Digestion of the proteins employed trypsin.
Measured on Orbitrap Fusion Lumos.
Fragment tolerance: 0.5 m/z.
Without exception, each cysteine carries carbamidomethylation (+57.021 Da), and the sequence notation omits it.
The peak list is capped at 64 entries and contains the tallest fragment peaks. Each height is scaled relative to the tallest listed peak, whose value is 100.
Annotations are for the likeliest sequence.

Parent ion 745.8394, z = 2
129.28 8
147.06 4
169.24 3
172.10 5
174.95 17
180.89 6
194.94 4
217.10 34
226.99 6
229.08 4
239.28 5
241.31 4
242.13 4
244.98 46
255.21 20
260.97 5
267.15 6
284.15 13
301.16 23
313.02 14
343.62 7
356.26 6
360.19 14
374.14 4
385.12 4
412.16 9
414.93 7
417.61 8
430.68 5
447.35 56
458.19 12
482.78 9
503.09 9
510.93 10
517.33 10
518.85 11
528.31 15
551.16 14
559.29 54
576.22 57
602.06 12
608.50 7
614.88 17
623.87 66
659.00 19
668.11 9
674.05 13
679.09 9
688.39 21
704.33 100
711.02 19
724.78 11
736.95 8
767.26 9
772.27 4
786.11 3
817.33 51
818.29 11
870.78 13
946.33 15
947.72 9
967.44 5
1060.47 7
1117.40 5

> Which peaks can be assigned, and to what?
174.95 y1+
360.19 y3+
447.35 y4+
576.22 y5+
704.33 y6+
817.33 y7+
946.33 y8+
1060.47 y9+
1117.40 y10+
559.29 y10++
623.87 y11++
688.39 y12++
244.98 b2+
374.14 b3+
674.05 b6+
458.19 b8++
229.08 y2-NH3+
343.62 y6-H2O++
226.99 b2-H2O+
217.10 a2+
736.95 precursor-H2O++
818.29 y7+ isotope

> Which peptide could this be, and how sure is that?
{"DEEGNEIKESNAR": "99%"}

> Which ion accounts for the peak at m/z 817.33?
For m/z 817.33, the assignment is y7+: the last 7 residues (IKESNAR), charge 1+.

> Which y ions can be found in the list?
y1, y3, y4, y5, y6, y7, y8, y9, y10, y11 and y12.